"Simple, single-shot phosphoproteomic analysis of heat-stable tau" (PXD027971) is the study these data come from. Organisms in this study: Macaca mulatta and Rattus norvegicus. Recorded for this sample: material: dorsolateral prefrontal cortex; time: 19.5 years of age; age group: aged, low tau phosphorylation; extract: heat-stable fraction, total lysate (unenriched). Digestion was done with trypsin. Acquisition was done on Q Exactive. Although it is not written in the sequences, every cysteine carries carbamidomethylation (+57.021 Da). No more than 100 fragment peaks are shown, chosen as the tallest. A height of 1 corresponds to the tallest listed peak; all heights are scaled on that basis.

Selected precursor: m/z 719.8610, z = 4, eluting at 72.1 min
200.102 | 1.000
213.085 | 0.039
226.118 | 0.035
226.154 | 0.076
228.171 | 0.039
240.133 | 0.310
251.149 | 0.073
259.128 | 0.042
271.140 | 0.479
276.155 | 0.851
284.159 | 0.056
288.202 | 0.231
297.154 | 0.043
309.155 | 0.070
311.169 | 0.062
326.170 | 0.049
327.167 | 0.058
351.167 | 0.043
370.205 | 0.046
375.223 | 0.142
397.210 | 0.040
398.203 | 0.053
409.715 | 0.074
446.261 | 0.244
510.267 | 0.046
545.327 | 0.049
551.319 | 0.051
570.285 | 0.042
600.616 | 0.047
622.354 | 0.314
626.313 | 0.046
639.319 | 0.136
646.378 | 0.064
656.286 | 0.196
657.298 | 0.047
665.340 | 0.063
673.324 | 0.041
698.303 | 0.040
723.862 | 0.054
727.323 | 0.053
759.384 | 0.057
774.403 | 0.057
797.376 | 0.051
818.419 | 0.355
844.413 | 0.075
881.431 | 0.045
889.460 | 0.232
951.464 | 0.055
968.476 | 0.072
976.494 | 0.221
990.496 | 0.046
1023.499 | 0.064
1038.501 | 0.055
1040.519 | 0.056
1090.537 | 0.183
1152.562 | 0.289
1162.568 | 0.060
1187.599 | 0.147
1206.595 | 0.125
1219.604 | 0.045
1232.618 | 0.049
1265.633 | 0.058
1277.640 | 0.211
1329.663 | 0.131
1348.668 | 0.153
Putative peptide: AQAPAASAEEPKPVEAPAANSDQTVAVKE (0.99)
Molecular formula: C122H198N34O46; Calculated mass: 2875.4199 Da; Precursor error: -1.8 ppm; Share of listed intensity explained: 61%; Measured neutral mass: 2875.415 Da; Residues the ladder does not order: A1-Q2, P4-A5, S7-E9, E10-A16, D22-Q23, K28-E29
Fragment annotation: 200.102 is b2, 226.154 is internal PK, 228.171 is internal VK, 240.133 is internal APA, 259.128 is y2-17, 271.140 is b3, 276.155 is y2, 297.154 is internal QAP, 311.169 is internal APAA, 326.170 is internal PVE, 327.167 is internal PAAS, 351.167 is b4-17, 375.223 is y3, 397.210 is internal PVEA, 398.203 is internal PAASA, 446.261 is y4, 510.267 is b6, 545.327 is y5, 551.319 is internal PKPVE, 622.354 is internal PKPVEA, 646.378 is y6, 665.340 is y13^2, 797.376 is b9, 889.460 is y8, 976.494 is y9, 1040.519 is y20^2, 1090.537 is y10, 1219.604 is y24^2, 1232.618 is y12, 1329.663 is y13